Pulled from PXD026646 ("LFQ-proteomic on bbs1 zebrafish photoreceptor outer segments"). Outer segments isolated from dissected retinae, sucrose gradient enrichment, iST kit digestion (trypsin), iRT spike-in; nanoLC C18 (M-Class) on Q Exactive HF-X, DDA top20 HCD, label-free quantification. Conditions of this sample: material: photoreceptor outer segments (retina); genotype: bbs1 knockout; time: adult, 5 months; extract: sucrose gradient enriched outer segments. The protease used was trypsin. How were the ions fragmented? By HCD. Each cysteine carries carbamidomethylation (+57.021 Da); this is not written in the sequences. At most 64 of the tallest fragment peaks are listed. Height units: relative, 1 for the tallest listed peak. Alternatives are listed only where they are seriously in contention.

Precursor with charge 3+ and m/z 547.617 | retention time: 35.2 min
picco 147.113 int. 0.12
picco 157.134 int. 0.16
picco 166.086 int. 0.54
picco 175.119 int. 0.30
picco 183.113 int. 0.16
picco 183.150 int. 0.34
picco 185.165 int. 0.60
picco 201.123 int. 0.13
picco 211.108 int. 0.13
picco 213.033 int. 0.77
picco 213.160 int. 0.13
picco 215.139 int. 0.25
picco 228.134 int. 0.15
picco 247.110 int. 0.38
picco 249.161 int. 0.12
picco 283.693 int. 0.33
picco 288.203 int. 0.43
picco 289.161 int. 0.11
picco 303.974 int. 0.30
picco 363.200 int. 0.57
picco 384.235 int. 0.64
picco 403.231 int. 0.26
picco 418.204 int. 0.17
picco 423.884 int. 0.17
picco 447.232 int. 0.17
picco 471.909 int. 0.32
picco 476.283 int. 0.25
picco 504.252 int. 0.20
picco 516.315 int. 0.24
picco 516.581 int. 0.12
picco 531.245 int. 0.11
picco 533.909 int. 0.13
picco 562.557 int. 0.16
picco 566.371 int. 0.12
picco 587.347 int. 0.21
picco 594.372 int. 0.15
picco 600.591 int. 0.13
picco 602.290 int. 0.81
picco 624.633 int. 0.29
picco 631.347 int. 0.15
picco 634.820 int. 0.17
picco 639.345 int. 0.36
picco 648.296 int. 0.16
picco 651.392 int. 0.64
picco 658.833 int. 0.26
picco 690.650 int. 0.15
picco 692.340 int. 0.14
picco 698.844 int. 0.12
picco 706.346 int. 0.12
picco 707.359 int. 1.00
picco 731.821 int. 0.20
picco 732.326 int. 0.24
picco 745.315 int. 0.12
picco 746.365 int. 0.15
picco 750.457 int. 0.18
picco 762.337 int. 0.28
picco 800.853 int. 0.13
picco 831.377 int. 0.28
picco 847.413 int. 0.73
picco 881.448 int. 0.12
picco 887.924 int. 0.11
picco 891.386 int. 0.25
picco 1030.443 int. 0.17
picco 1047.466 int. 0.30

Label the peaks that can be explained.
y1 +R = 175.119, y2 +N = 289.161, y3 +E = 418.204, y5 +TE = 648.296, y6 +N = 762.337, y7 +E = 891.386, y9 +GV = 1047.466, b3 +RLN = 384.235, b5 +PI = 594.372, b6 +G = 651.392, b7 +V = 750.457, y6-NH3 = 745.315, y9-NH3 = 1030.443

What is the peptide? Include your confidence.
RLNPIGVENTEENR (99%)

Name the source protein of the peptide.
Fructose-bisphosphate aldolase C-B (aldocb, Q8JH70), residues 43 to 56.

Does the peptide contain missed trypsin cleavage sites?
1 (after R1).

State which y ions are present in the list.
y1, y2, y3, y5, y6, y7 and y9.